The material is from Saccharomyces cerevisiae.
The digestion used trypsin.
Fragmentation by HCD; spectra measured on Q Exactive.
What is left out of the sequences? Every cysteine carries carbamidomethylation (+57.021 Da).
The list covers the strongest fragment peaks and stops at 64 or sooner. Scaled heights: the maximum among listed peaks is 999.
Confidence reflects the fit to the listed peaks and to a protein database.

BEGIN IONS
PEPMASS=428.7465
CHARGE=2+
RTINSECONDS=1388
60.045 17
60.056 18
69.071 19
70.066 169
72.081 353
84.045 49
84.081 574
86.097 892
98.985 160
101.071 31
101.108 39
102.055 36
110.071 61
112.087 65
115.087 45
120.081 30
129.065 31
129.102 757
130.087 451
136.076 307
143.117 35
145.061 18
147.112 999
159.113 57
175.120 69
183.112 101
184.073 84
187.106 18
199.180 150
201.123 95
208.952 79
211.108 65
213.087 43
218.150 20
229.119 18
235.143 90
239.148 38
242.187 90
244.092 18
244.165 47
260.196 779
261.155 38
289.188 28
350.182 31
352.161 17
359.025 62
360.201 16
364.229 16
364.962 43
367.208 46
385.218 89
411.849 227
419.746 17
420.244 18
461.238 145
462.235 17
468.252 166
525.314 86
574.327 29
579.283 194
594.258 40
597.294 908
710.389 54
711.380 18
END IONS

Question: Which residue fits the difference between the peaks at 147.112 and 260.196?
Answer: The spacing of 113.084 matches leucine or isoleucine (L/I), whose residue mass is 113.084.

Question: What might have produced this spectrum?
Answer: EVRPDIK - 95%

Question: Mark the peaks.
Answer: y1 = 147.112 | y2 = 260.196 | y6^2+ = 364.229 | b2 = 229.119 | b3 = 385.218 | b5 = 597.294 | b6 = 710.389 | y1-18 = 129.102 | y1-17 = 130.087 | y2-18 = 242.187 | b2-18 = 211.108 | b3-18 = 367.208 | b5-18 = 579.283 | a1 = 102.055 | a2 = 201.123 | precursor-18^2+ = 419.746 | int. PD = 213.087 | int. VRPD = 468.252 | imm. P = 70.066 | imm. V = 72.081 | imm. E-18 = 84.045 | imm. K-17 = 84.081 | imm. L/I = 86.097 | imm. K = 101.108 | imm. R-17 = 112.087 | precursor-18^2+ M+1 = 420.244

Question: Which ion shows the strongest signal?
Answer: The peak at m/z 147.112 is y1: the last residue (K), charge 1+.

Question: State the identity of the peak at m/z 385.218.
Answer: m/z 385.218 is labelled b3, which refers to the first 3 residues (EVR), charge 1+.